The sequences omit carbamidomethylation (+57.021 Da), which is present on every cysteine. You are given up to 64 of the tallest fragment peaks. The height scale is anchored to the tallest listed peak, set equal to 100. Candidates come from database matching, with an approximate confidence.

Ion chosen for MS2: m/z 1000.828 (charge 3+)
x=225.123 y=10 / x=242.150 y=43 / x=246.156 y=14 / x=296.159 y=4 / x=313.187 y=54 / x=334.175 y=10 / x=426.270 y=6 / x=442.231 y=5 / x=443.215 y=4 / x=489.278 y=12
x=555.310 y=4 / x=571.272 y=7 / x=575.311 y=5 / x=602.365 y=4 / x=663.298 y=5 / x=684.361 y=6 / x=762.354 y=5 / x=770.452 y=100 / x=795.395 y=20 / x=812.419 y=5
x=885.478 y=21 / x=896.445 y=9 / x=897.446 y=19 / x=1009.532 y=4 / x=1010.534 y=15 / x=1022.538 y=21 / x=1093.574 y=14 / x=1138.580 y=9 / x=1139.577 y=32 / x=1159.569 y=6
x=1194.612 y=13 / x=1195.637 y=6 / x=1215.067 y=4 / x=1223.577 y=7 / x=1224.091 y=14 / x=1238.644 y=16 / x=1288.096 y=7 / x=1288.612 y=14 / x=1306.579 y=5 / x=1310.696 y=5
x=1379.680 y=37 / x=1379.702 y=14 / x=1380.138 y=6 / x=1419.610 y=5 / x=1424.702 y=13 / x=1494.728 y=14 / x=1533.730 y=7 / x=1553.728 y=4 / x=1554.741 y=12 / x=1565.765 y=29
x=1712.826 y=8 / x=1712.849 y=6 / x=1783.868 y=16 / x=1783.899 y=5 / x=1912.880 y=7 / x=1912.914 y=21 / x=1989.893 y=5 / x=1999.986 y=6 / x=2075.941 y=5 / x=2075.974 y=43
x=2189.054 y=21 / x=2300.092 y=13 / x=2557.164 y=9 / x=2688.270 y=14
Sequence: IQALEEQLYEAFAN[Deamidated]GQTAHDPALSLNR
Confidence in the match: 99%
Calculated monoisotopic mass: 2999.4625 Da
Intensity explained: 63%
Bond coverage: 20 of 26
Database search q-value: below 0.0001
Species: Sordaria macrospora
Peak labels:
x=225.123 y=10 b2-NH3 / x=242.150 y=43 b2 / x=246.156 y=14 unassigned / x=296.159 y=4 b3-NH3 / x=313.187 y=54 b3 / x=334.175 y=10 unassigned / x=426.270 y=6 b4 / x=442.231 y=5 int. QALE / x=443.215 y=4 int. ALEE / x=489.278 y=12 y4
x=555.310 y=4 b5 / x=571.272 y=7 unassigned / x=575.311 y=5 unassigned / x=602.365 y=4 y5 / x=663.298 y=5 unassigned / x=684.361 y=6 b6 / x=762.354 y=5 unassigned / x=770.452 y=100 y7 / x=795.395 y=20 b7-NH3 / x=812.419 y=5 b7
x=885.478 y=21 y8 / x=896.445 y=9 unassigned / x=897.446 y=19 unassigned / x=1009.532 y=4 unassigned / x=1010.534 y=15 unassigned / x=1022.538 y=21 y9 / x=1093.574 y=14 y10 / x=1138.580 y=9 unassigned / x=1139.577 y=32 unassigned / x=1159.569 y=6 unassigned
x=1194.612 y=13 y11 / x=1195.637 y=6 unassigned / x=1215.067 y=4 y22-NH3^2 / x=1223.577 y=7 y22^2 / x=1224.091 y=14 unassigned / x=1238.644 y=16 unassigned / x=1288.096 y=7 y23^2 / x=1288.612 y=14 unassigned / x=1306.579 y=5 unassigned / x=1310.696 y=5 unassigned
x=1379.680 y=37 unassigned / x=1379.702 y=14 y13 / x=1380.138 y=6 unassigned / x=1419.610 y=5 unassigned / x=1424.702 y=13 unassigned / x=1494.728 y=14 y14 / x=1533.730 y=7 unassigned / x=1553.728 y=4 unassigned / x=1554.741 y=12 unassigned / x=1565.765 y=29 y15
x=1712.826 y=8 y16 / x=1712.849 y=6 unassigned / x=1783.868 y=16 y17 / x=1783.899 y=5 unassigned / x=1912.880 y=7 unassigned / x=1912.914 y=21 y18 / x=1989.893 y=5 unassigned / x=1999.986 y=6 unassigned / x=2075.941 y=5 unassigned / x=2075.974 y=43 y19
x=2189.054 y=21 y20 / x=2300.092 y=13 y21-NH3 / x=2557.164 y=9 unassigned / x=2688.270 y=14 y24

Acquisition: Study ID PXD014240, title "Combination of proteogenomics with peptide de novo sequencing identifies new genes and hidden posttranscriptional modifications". Sample species: Sordaria macrospora. Sample conditions: strain: R19027 (wild type); genotype: wild type; genome: PRJNA391581; material: mycelium; time: 7 days; medium: BMM liquid medium; method: trypsin digestion, pH 8. For digestion, trypsin was used.